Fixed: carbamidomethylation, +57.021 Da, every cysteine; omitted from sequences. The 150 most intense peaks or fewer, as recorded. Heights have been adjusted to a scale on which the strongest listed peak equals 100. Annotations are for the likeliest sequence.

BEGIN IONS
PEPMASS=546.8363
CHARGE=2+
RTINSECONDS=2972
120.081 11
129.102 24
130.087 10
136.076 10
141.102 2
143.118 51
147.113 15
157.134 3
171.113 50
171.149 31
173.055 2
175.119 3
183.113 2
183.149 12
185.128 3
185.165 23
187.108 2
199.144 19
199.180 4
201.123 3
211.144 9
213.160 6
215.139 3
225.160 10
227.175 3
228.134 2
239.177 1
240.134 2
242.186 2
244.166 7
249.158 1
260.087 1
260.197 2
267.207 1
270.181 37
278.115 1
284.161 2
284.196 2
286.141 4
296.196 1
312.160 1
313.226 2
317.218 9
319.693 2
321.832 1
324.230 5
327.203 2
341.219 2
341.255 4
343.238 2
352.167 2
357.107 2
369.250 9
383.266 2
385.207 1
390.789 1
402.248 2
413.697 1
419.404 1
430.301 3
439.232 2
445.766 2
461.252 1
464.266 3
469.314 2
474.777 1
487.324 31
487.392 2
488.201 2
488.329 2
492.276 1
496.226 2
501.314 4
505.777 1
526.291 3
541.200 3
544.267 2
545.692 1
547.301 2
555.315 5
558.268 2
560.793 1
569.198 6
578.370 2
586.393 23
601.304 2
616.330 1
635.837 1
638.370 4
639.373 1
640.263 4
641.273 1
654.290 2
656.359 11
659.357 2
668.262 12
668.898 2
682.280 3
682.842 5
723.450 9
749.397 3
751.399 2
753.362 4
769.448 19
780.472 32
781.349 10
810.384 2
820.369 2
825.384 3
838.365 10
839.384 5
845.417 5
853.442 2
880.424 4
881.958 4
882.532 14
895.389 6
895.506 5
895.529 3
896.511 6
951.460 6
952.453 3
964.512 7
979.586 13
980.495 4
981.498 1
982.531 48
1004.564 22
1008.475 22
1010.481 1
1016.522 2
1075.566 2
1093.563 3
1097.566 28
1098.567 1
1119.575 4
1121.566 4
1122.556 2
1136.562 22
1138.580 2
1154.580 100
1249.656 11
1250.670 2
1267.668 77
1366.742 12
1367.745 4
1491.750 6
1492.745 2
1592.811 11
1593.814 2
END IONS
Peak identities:
147.113 y1 +K
244.166 y2 +P
343.238 y3 +V
555.315 y5 +PD
656.359 y6 +T
769.448 y7 +I
882.532 y8 +I
979.586 y9 +P
211.144 b2 +LP
324.230 b3 +I
129.102 y1-H2O
130.087 y1-NH3
183.149 a2
Candidate sequences:
#1 LPIITPDVPK (0.90)
Mods: none | Monoisotopic mass: 1091.6590 Da | Precursor error: -0.9 ppm | Matched intensity: 13% | From protein: Large ribosomal subunit protein mL46 (CAALFM_C500820WA, Q59X93) | Protein positions: 33-42 | Species: Candida albicans | Order not shown by the fragments: P6-D7

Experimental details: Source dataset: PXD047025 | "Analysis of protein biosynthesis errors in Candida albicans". Source organism: Candida albicans. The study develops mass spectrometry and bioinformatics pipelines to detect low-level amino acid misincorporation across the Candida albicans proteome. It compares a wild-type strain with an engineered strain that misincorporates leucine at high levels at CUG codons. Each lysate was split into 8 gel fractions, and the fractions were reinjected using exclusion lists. The sample: strain: T0; genotype: wild type; material: cells; medium: YPD; time: exponential phase (OD 1.0-1.5). For digestion, trypsin was used. Run on Q Exactive.